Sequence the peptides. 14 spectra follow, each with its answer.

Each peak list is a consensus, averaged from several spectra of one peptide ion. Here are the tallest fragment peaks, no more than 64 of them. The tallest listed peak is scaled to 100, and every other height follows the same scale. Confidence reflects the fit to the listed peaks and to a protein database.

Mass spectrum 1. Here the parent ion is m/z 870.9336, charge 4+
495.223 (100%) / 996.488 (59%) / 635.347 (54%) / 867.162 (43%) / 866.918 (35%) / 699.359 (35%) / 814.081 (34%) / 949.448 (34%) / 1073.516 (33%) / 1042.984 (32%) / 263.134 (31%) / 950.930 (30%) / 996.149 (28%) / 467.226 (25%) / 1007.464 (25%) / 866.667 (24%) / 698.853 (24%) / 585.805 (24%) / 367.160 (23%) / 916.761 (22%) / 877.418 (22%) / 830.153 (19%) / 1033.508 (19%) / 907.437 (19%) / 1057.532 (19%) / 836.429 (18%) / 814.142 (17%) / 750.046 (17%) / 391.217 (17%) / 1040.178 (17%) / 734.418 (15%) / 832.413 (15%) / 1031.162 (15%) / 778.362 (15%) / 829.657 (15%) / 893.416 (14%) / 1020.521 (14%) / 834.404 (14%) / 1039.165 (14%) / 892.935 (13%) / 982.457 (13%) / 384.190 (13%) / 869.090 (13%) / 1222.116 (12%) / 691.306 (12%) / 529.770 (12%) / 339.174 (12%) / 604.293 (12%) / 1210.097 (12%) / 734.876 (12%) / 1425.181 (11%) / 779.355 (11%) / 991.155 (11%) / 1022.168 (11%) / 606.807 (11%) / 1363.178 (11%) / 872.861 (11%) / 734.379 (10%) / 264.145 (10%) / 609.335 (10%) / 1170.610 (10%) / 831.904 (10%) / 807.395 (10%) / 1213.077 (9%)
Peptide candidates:
  SAAHQPWVWTAGNHELDLAPELGEHVPFKPF (prob. 90%)
Calculated monoisotopic mass: 3479.7051 Da
Annotated peaks: 263.134 y2, 339.174 a4, 367.160 b4, 467.226 a5, 495.223 b5, 585.805 y10^2, 635.347 y5, 698.853 y12^2, 699.359 y12^2 M+1, 734.379 y13^2, 734.418 y6, 734.876 y13^2 M+1, 778.362 b7, 779.355 b7 M+1, 866.667 precursor-NH3^4, 866.918 precursor-NH3^4 M+1, 867.162 precursor-NH3^4 M+2, 877.418 b8, 893.416 b16^2, 949.448 b26^3, 950.930 b17^2, 996.149 y26^3, 996.488 y26^3 M+1, 1007.464 b18^2, 1042.984 b19^2, 1057.532 y9, 1073.516 b29^3, 1170.610 y10

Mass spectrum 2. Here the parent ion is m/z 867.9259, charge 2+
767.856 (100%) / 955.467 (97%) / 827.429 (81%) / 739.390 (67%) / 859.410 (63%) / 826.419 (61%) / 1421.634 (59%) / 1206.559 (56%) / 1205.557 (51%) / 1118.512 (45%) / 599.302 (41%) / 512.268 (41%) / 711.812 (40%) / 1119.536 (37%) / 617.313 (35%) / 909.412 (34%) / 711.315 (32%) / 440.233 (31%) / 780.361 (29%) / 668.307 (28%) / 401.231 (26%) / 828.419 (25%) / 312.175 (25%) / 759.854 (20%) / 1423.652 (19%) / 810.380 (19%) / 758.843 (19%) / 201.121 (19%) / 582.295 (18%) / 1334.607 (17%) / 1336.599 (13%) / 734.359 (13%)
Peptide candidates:
  SLLSESYESWLQHR (prob. 99%)
Calculated monoisotopic mass: 1733.8373 Da
Annotated peaks: 201.121 b2, 312.175 y2, 401.231 b4, 440.233 y3, 512.268 b5-H2O, 599.302 b6-H2O, 617.313 b6, 711.315 y11^2, 711.812 y11^2 M+1, 739.390 y5, 758.843 y12-H2O^2, 767.856 y12^2, 780.361 b7, 826.419 y6, 859.410 precursor-NH3^2, 909.412 b8, 955.467 y7, 1118.512 y8, 1205.557 y9, 1206.559 y9 M+1, 1334.607 y10, 1421.634 y11, 1423.652 b12

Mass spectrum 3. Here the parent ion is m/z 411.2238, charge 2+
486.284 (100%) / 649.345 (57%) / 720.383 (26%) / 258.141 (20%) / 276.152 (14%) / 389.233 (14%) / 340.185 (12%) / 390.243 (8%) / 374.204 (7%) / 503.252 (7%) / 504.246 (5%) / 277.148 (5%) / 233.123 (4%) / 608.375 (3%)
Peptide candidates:
  TAYPLEK (prob. 99%)
Calculated monoisotopic mass: 820.4331 Da
Annotated peaks: 258.141 y2-H2O, 276.152 y2, 340.185 internal-PLE, 374.204 internal-YPL, 389.233 y3, 390.243 y3 M+1, 486.284 y4, 649.345 y5, 720.383 y6

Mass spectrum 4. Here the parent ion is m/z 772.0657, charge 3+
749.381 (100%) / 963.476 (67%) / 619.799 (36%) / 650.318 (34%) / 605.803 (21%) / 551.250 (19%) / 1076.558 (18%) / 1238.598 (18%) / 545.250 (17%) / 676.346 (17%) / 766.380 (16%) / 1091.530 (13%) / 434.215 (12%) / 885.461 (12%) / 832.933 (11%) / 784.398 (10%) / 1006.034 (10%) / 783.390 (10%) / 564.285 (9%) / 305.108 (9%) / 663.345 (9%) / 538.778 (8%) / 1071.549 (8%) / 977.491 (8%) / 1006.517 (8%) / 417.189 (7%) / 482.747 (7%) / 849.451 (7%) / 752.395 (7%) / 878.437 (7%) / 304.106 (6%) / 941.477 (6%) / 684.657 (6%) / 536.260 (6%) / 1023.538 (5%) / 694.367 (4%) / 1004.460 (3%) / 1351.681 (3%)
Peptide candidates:
  SSELQPHVVNFLN[Deamidated]VVVDNFR (prob. 99%)
Calculated monoisotopic mass: 2313.1753 Da
Annotated peaks: 304.106 b3, 417.189 b4, 538.778 y9^2, 545.250 b5, 551.250 y4, 619.799 b11^2, 650.318 y5, 676.346 b12^2, 694.367 internal-PHVVNF, 749.381 y6, 766.380 precursor-NH3^3, 783.390 b14^2, 832.933 b15^2, 878.437 b8, 885.461 y15^2, 963.476 y8, 977.491 b9, 1006.034 y17^2, 1076.558 y9, 1091.530 b10, 1238.598 b11, 1351.681 b12

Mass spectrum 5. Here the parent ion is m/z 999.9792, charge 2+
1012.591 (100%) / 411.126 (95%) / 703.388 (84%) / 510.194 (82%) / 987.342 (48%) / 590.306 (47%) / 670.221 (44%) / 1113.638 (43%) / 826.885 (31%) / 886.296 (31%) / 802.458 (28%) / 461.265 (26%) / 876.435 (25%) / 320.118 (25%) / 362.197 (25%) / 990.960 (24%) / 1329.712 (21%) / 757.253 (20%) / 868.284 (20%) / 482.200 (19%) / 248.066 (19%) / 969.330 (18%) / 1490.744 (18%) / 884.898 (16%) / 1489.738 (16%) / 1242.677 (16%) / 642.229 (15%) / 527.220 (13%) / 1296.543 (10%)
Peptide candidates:
  SC[Carbamidomethyl]YVC[Carbamidomethyl]SETPLVLEVNTK (prob. 99%)
Calculated monoisotopic mass: 1997.9438 Da
Annotated peaks: 248.066 b2, 362.197 y3, 411.126 b3, 461.265 y4, 482.200 a4, 510.194 b4, 590.306 y5, 642.229 a5, 670.221 b5, 703.388 y6, 757.253 b6, 802.458 y7, 868.284 b7-H2O, 876.435 y15^2, 886.296 b7, 969.330 b8-H2O, 987.342 b8, 990.960 precursor-H2O^2, 1012.591 y9, 1113.638 y10, 1242.677 y11, 1296.543 b11, 1329.712 y12, 1489.738 y13, 1490.744 y13 M+1

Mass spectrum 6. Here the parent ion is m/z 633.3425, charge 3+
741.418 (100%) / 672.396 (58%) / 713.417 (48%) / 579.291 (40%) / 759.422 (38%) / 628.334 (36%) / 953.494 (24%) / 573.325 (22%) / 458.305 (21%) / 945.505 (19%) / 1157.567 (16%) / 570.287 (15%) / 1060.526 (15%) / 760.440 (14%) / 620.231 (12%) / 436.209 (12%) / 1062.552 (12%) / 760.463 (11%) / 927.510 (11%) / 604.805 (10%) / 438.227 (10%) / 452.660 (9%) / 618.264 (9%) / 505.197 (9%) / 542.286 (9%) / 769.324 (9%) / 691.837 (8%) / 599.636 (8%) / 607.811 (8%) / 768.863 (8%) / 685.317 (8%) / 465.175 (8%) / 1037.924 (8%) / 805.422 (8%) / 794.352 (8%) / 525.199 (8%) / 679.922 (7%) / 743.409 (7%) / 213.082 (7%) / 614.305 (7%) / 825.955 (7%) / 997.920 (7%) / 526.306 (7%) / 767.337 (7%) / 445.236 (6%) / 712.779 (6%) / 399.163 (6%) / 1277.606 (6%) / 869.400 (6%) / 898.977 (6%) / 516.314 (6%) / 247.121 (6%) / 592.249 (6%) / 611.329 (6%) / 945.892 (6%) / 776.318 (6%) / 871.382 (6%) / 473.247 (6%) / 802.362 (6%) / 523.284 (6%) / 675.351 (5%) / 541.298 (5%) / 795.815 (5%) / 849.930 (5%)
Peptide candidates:
  TRPVSSLPDWSVDGIIR (prob. 99%)
Calculated monoisotopic mass: 1897.0058 Da
Annotated peaks: 213.082 internal-PD, 399.163 internal-PDW, 458.305 y4, 473.247 y8^2, 523.284 b5-H2O, 541.298 b5, 570.287 b10^2, 573.325 y5, 579.291 y10^2, 604.805 b11-H2O^2, 628.334 b6, 672.396 y6, 713.417 a7, 741.418 b7, 759.422 y7, 898.977 y16^2, 927.510 y8-H2O, 945.505 y8, 953.494 b9, 1060.526 y9, 1157.567 y10

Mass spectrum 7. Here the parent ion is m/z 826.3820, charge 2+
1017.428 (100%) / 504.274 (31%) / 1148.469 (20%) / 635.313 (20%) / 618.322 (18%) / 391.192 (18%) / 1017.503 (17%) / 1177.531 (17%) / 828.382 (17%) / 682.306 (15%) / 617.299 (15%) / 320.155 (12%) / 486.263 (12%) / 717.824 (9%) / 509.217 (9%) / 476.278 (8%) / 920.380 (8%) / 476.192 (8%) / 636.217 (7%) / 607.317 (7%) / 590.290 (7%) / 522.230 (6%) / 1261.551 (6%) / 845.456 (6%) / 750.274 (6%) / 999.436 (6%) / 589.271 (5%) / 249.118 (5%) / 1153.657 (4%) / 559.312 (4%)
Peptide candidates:
  TFAALMPGLC[Carbamidomethyl]DDQGR (prob. 99%)
Calculated monoisotopic mass: 1650.7494 Da
Annotated peaks: 249.118 b2, 320.155 b3, 391.192 b4, 476.278 a5, 486.263 b5-H2O, 504.274 b5, 509.217 y9^2, 607.317 a6, 617.299 b6-H2O, 635.313 b6, 750.274 y6, 920.380 y8, 1017.428 y9, 1148.469 y10, 1177.531 b11, 1261.551 y11

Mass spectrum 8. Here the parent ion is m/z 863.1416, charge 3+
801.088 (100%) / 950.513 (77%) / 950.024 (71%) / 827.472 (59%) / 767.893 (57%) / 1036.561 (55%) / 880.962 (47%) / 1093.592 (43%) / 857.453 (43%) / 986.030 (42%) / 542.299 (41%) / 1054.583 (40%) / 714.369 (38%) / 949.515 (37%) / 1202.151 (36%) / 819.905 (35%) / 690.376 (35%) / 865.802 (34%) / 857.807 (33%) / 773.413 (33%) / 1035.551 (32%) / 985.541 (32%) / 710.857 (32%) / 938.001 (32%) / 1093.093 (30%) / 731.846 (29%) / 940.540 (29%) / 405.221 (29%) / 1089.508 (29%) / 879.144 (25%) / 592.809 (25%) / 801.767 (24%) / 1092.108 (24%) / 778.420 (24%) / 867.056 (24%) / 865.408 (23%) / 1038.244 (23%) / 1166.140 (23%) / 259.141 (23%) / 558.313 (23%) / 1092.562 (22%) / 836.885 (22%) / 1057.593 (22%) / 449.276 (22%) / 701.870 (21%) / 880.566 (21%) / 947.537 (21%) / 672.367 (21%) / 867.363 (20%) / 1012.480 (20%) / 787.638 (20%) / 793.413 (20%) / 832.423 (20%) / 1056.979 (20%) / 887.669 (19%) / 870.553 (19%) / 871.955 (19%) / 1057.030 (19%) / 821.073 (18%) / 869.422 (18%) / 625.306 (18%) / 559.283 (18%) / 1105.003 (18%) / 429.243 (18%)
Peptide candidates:
  SVAFLTAPERPNHINLITAGPVNR (prob. 90%)
Calculated monoisotopic mass: 2586.4031 Da
Annotated peaks: 405.221 b4, 542.299 y5, 672.367 b7-H2O, 690.376 b7, 701.870 b13-H2O^2, 710.857 b13^2, 714.369 y7, 801.088 y22^3, 827.472 y8, 857.453 precursor-NH3^3, 871.955 b16-H2O^2, 880.962 b16^2, 940.540 y9, 949.515 y17^2, 950.024 y17^2 M+1, 950.513 y17^2 M+2, 1035.551 y19^2, 1036.561 y10-H2O, 1054.583 y10, 1092.108 y20^2

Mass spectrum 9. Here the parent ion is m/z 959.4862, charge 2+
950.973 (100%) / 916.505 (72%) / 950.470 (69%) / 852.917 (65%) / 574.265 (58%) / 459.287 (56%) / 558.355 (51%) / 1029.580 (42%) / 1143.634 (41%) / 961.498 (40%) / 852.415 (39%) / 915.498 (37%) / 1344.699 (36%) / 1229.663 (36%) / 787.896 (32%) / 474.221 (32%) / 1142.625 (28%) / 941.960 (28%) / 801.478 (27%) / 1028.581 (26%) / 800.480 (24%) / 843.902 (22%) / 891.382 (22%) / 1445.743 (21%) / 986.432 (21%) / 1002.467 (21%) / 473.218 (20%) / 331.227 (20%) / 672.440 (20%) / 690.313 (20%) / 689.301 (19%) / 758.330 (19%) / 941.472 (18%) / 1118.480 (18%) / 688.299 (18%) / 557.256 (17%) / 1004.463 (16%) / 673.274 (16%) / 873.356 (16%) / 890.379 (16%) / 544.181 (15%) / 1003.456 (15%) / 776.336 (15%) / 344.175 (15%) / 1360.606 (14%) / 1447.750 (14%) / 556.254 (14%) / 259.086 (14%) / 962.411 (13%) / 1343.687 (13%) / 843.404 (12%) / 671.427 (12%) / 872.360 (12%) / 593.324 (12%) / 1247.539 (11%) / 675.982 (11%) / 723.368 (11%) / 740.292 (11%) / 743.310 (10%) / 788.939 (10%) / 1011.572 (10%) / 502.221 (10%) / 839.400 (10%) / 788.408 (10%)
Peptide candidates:
  TLEETN[Deamidated]SNLDEIVQLAK (prob. 99%)
Calculated monoisotopic mass: 1916.9579 Da
Annotated peaks: 259.086 internal-EE, 331.227 y3, 344.175 b3, 459.287 y4, 473.218 b4, 556.254 b5-H2O, 558.355 y5, 574.265 b5, 671.427 y6, 689.301 b6, 723.368 y13^2, 758.330 b7-H2O, 776.336 b7, 787.896 y14^2, 788.408 y14^2 M+1, 800.480 y7, 843.404 y15-H2O^2, 843.902 y15-NH3^2, 852.415 y15^2, 852.917 y15^2 M+1, 872.360 b8-H2O, 873.356 b8-NH3, 890.379 b8, 915.498 y8, 950.470 precursor-H2O^2, 950.973 precursor-NH3^2, 986.432 b9-NH3, 1003.456 b9, 1004.463 b9 M+1, 1011.572 y9-NH3, 1028.581 y9, 1118.480 b10, 1142.625 y10, 1229.663 y11, 1247.539 b11, 1344.699 y12, 1360.606 b12, 1445.743 y13

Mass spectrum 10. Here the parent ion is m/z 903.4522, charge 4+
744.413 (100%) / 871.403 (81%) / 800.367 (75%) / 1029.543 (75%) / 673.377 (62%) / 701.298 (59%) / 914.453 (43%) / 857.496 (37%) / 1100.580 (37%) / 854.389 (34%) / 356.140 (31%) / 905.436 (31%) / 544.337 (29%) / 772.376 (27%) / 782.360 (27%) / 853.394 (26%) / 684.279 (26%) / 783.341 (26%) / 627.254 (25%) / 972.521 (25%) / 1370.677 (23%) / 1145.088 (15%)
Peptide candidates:
  QSLEDAGVAPEEVNYINAHATSTLAGDLAEVNAIK (prob. 90%)
Calculated monoisotopic mass: 3609.7798 Da
Annotated peaks: 356.140 internal-PEE, 544.337 y5, 627.254 b6-NH3, 673.377 y6, 684.279 b7-NH3, 701.298 b7, 744.413 y7, 772.376 a8, 782.360 b8-H2O, 783.341 b8-NH3, 800.367 b8, 853.394 b9-H2O, 857.496 y8, 871.403 b9, 972.521 y9, 1029.543 y10, 1100.580 y11, 1370.677 y26^2

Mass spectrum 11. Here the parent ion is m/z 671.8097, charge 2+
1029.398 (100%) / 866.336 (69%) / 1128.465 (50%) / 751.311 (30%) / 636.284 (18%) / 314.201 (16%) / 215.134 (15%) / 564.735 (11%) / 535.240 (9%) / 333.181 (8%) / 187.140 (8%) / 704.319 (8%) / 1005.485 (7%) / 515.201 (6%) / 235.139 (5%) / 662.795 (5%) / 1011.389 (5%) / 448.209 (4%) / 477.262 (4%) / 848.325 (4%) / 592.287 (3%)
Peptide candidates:
  TLVYDDTSDGTR (prob. 99%)
Calculated monoisotopic mass: 1341.6048 Da
Annotated peaks: 187.140 a2, 215.134 b2, 314.201 b3, 333.181 y3, 448.209 y4, 477.262 b4, 515.201 y9^2, 535.240 y5, 564.735 y10^2, 592.287 b5, 636.284 y6, 662.795 precursor-H2O^2, 751.311 y7, 848.325 y8-H2O, 866.336 y8, 1011.389 y9-H2O, 1029.398 y9, 1128.465 y10

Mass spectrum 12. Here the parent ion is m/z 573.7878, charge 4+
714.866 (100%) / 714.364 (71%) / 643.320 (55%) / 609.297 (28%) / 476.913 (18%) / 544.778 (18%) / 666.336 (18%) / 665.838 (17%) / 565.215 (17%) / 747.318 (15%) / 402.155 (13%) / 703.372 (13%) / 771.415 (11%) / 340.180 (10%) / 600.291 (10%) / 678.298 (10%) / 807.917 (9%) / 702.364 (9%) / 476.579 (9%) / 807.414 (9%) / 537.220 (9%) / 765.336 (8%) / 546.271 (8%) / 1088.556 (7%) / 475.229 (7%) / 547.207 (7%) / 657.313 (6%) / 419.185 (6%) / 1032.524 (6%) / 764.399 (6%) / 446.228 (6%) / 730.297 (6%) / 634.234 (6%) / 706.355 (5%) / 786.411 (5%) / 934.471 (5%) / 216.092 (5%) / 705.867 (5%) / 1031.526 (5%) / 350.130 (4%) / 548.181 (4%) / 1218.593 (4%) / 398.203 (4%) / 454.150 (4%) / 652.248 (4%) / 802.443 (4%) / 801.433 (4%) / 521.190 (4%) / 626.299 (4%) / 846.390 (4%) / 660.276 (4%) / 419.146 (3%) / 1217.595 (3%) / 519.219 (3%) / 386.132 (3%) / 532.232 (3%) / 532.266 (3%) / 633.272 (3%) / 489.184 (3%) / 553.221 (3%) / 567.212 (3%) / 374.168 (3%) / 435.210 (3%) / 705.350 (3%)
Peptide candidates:
  SQ[Deamidated]ADYISVPIEGPYKPAHYR (prob. 99%)
Calculated monoisotopic mass: 2291.1222 Da
Annotated peaks: 340.180 internal-PIE, 350.130 internal-ADY, 446.228 internal-GPYK, 475.229 y3, 476.579 y12^3, 544.778 y9^2, 546.271 y4, 600.291 y10-H2O^2, 609.297 y10^2, 626.299 y5-NH3, 643.320 y5, 657.313 internal-PIEGPY, 665.838 y11^2, 666.336 y11^2 M+1, 714.364 y12^2, 714.866 y12^2 M+1, 771.415 y6, 807.414 y14^2, 807.917 y14^2 M+1, 934.471 y7, 1031.526 y8, 1032.524 y8 M+1, 1088.556 y9, 1217.595 y10, 1218.593 y10 M+1

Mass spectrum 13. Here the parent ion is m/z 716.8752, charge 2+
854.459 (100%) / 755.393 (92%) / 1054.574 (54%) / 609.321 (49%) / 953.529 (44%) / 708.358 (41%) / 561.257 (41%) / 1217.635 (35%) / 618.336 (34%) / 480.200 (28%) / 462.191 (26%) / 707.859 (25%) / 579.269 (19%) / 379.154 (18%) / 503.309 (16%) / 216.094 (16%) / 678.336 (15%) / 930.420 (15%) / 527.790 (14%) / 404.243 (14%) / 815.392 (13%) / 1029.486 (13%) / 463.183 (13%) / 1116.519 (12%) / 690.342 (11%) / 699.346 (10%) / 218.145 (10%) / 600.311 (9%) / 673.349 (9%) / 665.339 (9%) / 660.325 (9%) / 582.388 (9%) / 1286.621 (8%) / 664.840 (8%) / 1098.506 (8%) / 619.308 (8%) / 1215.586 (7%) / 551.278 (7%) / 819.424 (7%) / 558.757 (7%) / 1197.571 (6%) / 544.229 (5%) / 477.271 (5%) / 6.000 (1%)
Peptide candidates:
  SQYTVVHDVSVAK (prob. 99%)
Calculated monoisotopic mass: 1431.7358 Da | Organism: Zea mays
Annotated peaks: 216.094 b2, 218.145 y2, 379.154 b3, 404.243 y4, 462.191 b4-H2O, 477.271 y9^2, 480.200 b4, 503.309 y5, 527.790 y10^2, 551.278 a5, 558.757 b10^2, 561.257 b5-H2O, 579.269 b5, 609.321 y11^2, 618.336 y6, 660.325 b6-H2O, 664.840 y12-NH3^2, 665.339 y12-NH3^2 M+1, 673.349 y12^2, 678.336 b6, 707.859 precursor-H2O^2, 708.358 precursor-NH3^2, 755.393 y7, 815.392 b7, 854.459 y8, 930.420 b8, 953.529 y9, 1029.486 b9, 1054.574 y10, 1098.506 b10-H2O, 1116.519 b10, 1197.571 b11-H2O, 1215.586 b11, 1217.635 y11, 1286.621 b12

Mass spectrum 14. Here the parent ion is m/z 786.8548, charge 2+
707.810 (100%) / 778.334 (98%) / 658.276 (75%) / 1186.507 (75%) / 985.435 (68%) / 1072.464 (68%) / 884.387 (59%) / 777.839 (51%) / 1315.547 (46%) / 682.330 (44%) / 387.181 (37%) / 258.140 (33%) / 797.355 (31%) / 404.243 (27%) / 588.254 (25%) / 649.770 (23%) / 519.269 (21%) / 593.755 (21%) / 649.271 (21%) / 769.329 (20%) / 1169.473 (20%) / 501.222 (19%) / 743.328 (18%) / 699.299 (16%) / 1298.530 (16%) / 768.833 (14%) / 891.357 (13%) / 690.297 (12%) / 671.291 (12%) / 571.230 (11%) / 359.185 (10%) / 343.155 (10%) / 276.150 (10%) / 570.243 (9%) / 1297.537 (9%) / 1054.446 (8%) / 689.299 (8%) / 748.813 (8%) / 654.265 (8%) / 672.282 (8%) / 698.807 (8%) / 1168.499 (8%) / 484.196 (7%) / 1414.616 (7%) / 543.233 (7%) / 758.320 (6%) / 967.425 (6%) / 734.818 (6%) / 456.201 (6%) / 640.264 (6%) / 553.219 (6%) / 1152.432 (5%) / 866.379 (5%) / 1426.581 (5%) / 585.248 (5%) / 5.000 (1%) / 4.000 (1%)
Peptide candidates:
  SAVENSTSDYDKEK (prob. 99%)
Calculated monoisotopic mass: 1571.6951 Da | Organism: Zea mays
Annotated peaks: 258.140 b3, 276.150 y2, 343.155 internal-VEN, 359.185 a4, 387.181 b4, 404.243 y3, 484.196 b5-NH3, 501.222 b5, 519.269 y4, 570.243 b6-H2O, 571.230 b6-NH3, 585.248 y10-NH3^2, 588.254 b6, 593.755 y10^2, 640.264 b12-H2O^2, 649.271 b12^2, 649.770 y11-NH3^2, 658.276 y11^2, 671.291 b7-H2O, 682.330 y5, 689.299 b7, 698.807 y12-H2O^2, 699.299 y12-NH3^2, 707.810 y12^2, 734.818 y13-NH3^2, 743.328 y13^2, 758.320 b8-H2O, 777.839 precursor-H2O^2, 778.334 precursor-NH3^2, 797.355 y6, 866.379 y7-H2O, 884.387 y7, 891.357 b9, 967.425 y8-H2O, 985.435 y8, 1072.464 y9, 1168.499 y10-H2O, 1186.507 y10, 1297.537 b12, 1298.530 y11-NH3, 1315.547 y11, 1414.616 y12, 1426.581 b13

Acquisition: The biological material was derived from Zea mays. Peptides were fragmented with CID.